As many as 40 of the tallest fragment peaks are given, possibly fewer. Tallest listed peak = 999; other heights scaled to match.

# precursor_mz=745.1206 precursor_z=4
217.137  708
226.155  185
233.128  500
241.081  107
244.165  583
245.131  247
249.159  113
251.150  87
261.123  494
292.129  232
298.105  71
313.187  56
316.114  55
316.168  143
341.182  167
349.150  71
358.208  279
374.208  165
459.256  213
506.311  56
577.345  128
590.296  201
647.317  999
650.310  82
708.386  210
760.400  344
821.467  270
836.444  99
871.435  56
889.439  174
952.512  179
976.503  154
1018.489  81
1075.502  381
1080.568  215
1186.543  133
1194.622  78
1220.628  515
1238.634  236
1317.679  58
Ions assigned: 244.165 (y2 +PK), 358.208 (y3 +N), 459.256 (y4 +T), 590.296 (y5 +M), 647.317 (y6 +G), 760.400 (y7 +I), 889.439 (y8 +E), 1018.489 (y9 +E), 1075.502 (y10 +G), 245.131 (b2 +ML), 316.168 (b3 +A), 708.386 (b7), 821.467 (b8 +L), 952.512 (b9 +M), 1080.568 (b10 +Q), 1238.634 (b12 +GT), 226.155 (y2-18), 341.182 (y3-17), 871.435 (y8-18), 1186.543 (y11-17), 1220.628 (b12-18), 1317.679 (b13-18), 217.137 (a2), 233.128 (internal-PY-28), 251.150 (internal-IH), 261.123 (internal-PY), 292.129 (internal-YQ), 298.105 (internal-GEE-18), 316.114 (internal-GEE), 349.150 (internal-YQG), 374.208 (internal-PYI)
Candidate: MLAAAIHLMQGTPYIYQGEEIGMTNPK (99%)
PTMs: none; Error: -0.5 ppm; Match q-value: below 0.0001; From protein: Alpha,alpha-phosphotrehalase (treC, A0A0B6ACR6); Position in protein: 351-377; Species: Priestia megaterium; Order taken from the database: M1-L2, A4-H7, G11-T12, P13-Q17, P26-K27

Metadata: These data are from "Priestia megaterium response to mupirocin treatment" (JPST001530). The sample derives from Priestia megaterium NBRC 15308 = ATCC 14581. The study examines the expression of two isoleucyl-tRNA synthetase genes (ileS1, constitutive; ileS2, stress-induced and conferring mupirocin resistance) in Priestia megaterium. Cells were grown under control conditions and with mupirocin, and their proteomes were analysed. Sample details: strain: NBRC 15308 (ATCC 14581). Proteins were digested with trypsin. The data come from Q Exactive.